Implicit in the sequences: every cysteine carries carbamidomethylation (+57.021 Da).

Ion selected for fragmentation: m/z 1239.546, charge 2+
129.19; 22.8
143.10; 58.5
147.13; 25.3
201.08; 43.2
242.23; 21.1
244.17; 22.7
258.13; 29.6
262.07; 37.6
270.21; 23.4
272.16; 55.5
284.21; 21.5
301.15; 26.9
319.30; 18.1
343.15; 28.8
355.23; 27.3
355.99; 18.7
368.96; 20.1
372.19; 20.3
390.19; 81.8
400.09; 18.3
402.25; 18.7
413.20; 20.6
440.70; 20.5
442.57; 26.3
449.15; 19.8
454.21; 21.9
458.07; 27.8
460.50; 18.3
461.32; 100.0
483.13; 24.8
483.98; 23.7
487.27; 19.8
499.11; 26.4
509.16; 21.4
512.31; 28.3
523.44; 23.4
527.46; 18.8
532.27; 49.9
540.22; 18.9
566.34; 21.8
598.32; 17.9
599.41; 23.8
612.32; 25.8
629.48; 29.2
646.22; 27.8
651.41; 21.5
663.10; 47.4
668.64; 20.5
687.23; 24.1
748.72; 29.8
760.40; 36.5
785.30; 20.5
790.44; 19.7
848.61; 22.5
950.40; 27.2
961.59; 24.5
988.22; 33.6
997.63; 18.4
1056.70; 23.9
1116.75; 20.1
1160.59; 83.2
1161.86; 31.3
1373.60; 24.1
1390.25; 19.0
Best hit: AAEAGETGAATSATEGDNNNNAAAGDK, probability 99%
Modifications: none | Molecular formula: C95H152N32O46 | Theoretical neutral mass: 2477.0538 Da | Share of listed intensity explained: 43% | Backbone bonds with an ion: 14 of 26 | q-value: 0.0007 | Protein: ATP-dependent RNA helicase SUB2 (SUB2, A6ZXP4) | Location: 26-52 | Measured neutral mass: 2477.077 Da | Order not fixed by the main ion series: E6-G8, A9-E15, G16-N19
Ion assignments: y(5) 461.32, y(12) 1160.59, y(4) 390.19, b(2) 143.10, b(3) 272.16, y(6) 532.27, y(2) 262.07, y(8) 760.40, b(4) 343.15, y(7) 646.22, y(3)-H2O 301.15, b(7)-H2O 612.32, y(1) 147.13, y(14)-NH3 1373.60, b(8) 687.23, y(1)-H2O 129.19, a(3) or y(2)-H2O 244.17, a(5) or y(4)-H2O 372.19, b(5) 400.09, y(3) 319.30

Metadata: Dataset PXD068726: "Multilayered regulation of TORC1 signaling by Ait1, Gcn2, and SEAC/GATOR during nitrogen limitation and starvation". The sample derives from Saccharomyces cerevisiae. Proteins reduced/alkylated (TCEP, iodoacetamide), digested with LysC then trypsin, C18 desalted, phosphopeptides enriched with Ti(IV)-IMAC (flow-through kept for total protein); label-free LC-MS/MS on Orbitrap Fusion Lumos. Protease: trypsin. Mass spectrometer used: Orbitrap Fusion Lumos. The fragment scans are low resolution (about ±0.5 m/z).